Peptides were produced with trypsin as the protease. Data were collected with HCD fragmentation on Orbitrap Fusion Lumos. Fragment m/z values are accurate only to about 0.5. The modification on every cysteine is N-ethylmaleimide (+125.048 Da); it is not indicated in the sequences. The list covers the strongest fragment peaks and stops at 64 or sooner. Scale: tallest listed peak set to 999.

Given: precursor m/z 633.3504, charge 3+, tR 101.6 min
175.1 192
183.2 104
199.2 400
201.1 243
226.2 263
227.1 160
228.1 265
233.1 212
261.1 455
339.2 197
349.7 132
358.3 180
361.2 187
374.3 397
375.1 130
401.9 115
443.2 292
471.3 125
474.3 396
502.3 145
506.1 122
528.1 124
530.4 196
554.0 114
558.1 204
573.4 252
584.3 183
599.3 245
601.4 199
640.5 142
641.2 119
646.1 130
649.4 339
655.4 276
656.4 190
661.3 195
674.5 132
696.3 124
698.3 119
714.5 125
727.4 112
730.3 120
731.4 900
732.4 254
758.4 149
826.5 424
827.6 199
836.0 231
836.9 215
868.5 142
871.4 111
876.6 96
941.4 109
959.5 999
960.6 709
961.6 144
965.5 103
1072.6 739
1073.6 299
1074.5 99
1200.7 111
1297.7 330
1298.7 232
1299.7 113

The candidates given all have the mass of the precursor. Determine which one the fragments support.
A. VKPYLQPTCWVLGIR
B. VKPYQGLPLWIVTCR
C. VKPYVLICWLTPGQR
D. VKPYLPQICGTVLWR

Option D: VKPYLPQICGTVLWR. b and y ions that find a matching peak: 8 for A, 5 for B, 6 for C and 18 for D.

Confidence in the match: high, 99%
Assignments: 959.5 y(7), 731.4 y(6), 1072.6 y(8), 960.6 y(7) isotope, 826.5 b(7), 474.3 y(3), 649.4 y(10)^2, 1297.7 y(10), 1073.6 y(8) isotope, 228.1 b(2), 732.4 y(6) isotope, 573.4 y(4), 1298.7 y(10) isotope, 836.0 y(13)^2, 827.6 b(7) isotope, 601.4 b(5), 175.1 y(1), 361.2 y(2), 584.3 b(9)^2 or b(5)-NH3, 640.5 y(10)-H2O^2, 349.7 b(6)^2, 674.5 y(5), 471.3 b(4)-NH3 or y(7)-H2O^2, 1200.7 y(9)